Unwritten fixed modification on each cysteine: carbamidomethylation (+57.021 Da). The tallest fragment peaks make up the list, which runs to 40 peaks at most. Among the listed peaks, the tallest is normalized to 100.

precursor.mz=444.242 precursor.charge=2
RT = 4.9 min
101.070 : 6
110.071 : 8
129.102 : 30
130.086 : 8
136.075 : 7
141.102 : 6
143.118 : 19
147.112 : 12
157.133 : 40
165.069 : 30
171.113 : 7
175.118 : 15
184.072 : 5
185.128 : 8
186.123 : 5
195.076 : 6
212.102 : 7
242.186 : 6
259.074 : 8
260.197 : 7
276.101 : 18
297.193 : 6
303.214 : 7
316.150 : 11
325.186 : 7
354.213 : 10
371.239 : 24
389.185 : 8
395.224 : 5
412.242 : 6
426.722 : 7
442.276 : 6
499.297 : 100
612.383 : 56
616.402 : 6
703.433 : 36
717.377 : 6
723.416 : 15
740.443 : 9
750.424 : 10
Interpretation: M(ox)QIGAPVR
P(correct): 0.99
Modified residues: oxidation on M1; Share of listed intensity explained: 54%; Bonds covered: 6 of 7; Precursor neutral mass: 886.469 Da; Stretches of unproven order: P6-V7
Peaks accounted for: y1 = 175.118 | y3 = 371.239 | y4 = 442.276 | y5 = 499.297 | y6 = 612.383 | y7 = 740.443 | b2 = 276.101 | b3 = 389.185 | y3-17 = 354.213 | y7-17 = 723.416 | b2-64 = 212.102 | b2-17 = 259.074 | b3-64 = 325.186 | precursor-64^2 = 412.242 | IG-28 internal = 143.118 | IG internal = 171.113 | Q immonium = 101.070

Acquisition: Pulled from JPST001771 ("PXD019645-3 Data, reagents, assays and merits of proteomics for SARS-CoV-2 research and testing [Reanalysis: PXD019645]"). Sample conditions: material: cells. Digestion of the proteins employed trypsin. What were the spectra measured on? Orbitrap Fusion Lumos.